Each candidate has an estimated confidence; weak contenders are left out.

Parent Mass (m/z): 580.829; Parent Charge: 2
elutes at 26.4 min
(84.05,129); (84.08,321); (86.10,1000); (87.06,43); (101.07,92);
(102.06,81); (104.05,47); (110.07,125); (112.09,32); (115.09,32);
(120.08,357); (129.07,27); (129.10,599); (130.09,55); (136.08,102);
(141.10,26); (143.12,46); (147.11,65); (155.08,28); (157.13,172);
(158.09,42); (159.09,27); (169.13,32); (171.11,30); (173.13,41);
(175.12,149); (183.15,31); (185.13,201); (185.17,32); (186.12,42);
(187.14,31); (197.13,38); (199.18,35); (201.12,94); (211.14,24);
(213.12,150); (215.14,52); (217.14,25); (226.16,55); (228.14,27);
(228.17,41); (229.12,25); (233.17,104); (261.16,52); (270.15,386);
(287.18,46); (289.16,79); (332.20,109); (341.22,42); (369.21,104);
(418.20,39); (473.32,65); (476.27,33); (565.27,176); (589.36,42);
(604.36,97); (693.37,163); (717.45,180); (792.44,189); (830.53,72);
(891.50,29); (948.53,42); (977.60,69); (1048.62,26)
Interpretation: [Formyl]-IAGVVKFEGGR
P(correct): 85%
Monoisotopic mass: 1159.6350 Da
Intensity explained: 57%
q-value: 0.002
Organism: Nitrospira moscoviensis
Measured neutral mass: 1159.643 Da
Fragment assignments: 175.12: y1 +R | 289.16: y3 +GG | 418.20: y4 +E | 565.27: y5 +F | 693.37: y6 +K | 792.44: y7 +V | 948.53: y9 +GV | 213.12: b2 +[Formyl]-IA | 270.15: b3 +G | 369.21: b4 +V | 158.09: y1-NH3 | 185.13: a2 | 341.22: a4 | 101.07: internal AG-CO | 129.07: internal AG | 228.14: internal AGV | 228.17: internal VK | 84.05: Imm-E-H2O | 84.08: Imm-K-NH3 | 86.10: Imm-L/I | 102.06: Imm-E | 112.09: Imm-R-NH3 | 120.08: Imm-F

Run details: Sample: Nitrospira moscoviensis. Conditions of this sample: strain: M-1; genome: NZ_CP011801.1; material: cells; medium: NOB mineral salts medium with nitrite; setting: membrane bioreactor, steady state; extract: membrane protein fraction (DDM solubilised). The protein sample was treated with trypsin for digestion. Mass spectrometer: Q Exactive.